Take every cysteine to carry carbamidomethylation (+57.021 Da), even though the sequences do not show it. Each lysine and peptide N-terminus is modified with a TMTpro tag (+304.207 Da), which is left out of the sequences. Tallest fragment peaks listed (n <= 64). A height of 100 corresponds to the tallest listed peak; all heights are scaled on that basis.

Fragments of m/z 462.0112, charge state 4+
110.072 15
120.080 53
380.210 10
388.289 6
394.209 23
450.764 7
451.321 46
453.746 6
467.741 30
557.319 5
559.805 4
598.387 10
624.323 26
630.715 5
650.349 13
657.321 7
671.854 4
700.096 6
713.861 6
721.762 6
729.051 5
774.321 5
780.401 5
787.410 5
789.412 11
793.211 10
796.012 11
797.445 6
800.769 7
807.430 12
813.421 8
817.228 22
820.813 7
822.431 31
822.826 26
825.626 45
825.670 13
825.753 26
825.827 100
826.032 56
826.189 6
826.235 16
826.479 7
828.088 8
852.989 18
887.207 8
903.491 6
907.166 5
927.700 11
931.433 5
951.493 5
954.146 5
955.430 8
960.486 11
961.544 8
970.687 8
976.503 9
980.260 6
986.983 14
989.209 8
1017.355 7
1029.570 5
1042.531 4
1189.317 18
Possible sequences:
1. MVN[Deamidated]HFIAEFK (very likely, 95%)
Modified residues: deamidation on N3
Elemental formula: C74[13C]14H135N15[15N]4O21S
Calculated mass: 1844.0152 Da
Error: +0.3 ppm
Intensity explained: 25%
Bonds covered: 6 of 9
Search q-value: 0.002
Species: Homo sapiens
Stretches of unproven order: M1-N3, I6-A7
Fragment ions: 110.072: imm. H, 120.080: imm. F, 394.209: b4^2+, 451.321: y1, 467.741: b5^2+, 559.805: b7^2+, 598.387: y2, 624.323: b8^2+, 650.349: b3, 787.410: b4

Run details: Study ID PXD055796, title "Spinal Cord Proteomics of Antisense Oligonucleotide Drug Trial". Species sampled: Homo sapiens. Sample conditions: run type: fraction series; material: spinal cord tissue; extract: high-pH reversed-phase peptide fraction; fraction: 06. Digested with trypsin. Spectra from Orbitrap Astral, fragmentation method HCD.